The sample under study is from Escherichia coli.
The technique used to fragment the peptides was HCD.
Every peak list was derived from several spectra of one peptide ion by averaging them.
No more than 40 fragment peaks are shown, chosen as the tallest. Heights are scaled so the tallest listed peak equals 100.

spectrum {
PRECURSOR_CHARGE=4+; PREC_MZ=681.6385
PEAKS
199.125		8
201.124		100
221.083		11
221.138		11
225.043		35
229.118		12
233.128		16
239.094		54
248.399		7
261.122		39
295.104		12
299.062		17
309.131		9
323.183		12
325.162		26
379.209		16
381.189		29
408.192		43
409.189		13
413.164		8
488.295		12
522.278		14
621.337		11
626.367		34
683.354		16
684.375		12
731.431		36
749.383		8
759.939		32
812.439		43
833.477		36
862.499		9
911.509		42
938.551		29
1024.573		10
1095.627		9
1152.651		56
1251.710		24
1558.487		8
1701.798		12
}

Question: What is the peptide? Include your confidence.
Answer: DIPYFLVPLFGPIVGAIVGAFAYRK
How sure: firm
Not ruled out: none close

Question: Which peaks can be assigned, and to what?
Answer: 684.375 is y5; 812.439 is y7; 911.509 is y8; 1095.627 is y10; 1152.651 is y11; 1251.710 is y12; 626.367 is y12++; 731.431 is y14++; 759.939 is y15++; 833.477 is y16++; 938.551 is y18++; 229.118 is b2; 749.383 is b6; 201.124 is a2; 233.128 is internal PY-CO; 261.122 is internal PY; 408.192 is internal PYF; 409.189 is internal PYF 13C

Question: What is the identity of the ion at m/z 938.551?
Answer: Peak m/z 938.551 -> y18++: the last 18 residues (PLFGPIVGAIVGAFAYRK), charge 2+.

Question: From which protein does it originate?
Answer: Glycerol uptake facilitator protein (glpF, P0AER0), residues 229 to 253.